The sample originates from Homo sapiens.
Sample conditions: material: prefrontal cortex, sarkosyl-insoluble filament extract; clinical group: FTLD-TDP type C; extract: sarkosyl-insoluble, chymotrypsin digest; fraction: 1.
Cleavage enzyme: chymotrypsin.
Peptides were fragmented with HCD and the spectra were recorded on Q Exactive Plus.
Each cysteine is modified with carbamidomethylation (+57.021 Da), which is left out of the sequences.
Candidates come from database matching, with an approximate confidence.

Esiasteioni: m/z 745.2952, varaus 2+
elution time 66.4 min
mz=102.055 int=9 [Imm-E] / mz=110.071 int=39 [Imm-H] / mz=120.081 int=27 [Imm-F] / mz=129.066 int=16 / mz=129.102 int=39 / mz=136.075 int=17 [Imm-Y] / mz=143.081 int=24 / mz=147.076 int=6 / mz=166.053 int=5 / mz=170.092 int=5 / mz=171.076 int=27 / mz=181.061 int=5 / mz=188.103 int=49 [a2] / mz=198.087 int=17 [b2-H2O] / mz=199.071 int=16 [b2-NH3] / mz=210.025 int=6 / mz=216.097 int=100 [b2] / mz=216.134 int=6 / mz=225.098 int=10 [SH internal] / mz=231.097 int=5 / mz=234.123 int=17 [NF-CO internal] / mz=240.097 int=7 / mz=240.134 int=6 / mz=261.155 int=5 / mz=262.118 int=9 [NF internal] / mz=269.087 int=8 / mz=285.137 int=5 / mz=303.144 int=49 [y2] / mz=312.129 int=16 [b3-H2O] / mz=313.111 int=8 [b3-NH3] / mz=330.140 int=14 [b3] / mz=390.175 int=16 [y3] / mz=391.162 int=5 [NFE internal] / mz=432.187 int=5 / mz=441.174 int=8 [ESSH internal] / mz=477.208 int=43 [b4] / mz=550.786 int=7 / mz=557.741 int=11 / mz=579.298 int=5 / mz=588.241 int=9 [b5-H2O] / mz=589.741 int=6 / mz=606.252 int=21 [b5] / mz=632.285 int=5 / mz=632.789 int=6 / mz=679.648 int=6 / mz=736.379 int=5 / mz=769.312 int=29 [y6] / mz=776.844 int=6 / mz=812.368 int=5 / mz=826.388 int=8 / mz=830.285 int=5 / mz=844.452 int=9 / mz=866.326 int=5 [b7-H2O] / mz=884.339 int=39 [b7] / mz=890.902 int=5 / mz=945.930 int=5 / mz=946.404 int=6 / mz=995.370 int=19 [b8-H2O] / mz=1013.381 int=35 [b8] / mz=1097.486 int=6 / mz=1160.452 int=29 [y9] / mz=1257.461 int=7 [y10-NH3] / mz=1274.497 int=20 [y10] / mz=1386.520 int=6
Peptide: NTNFEDYESSHF
Probability correct: 99%
Could also be: none
Modified residues: none
Formula: C65H84N16O25
Calculated monoisotopic mass: 1488.5794 Da
Precursor error: -2.4 ppm
Share of listed intensity explained: 70%
From protein: Septin-10 (SEPTIN10, Q9P0V9)
Protein's organism: Homo sapiens
Order not shown by the fragments: N1-T2, H11-F12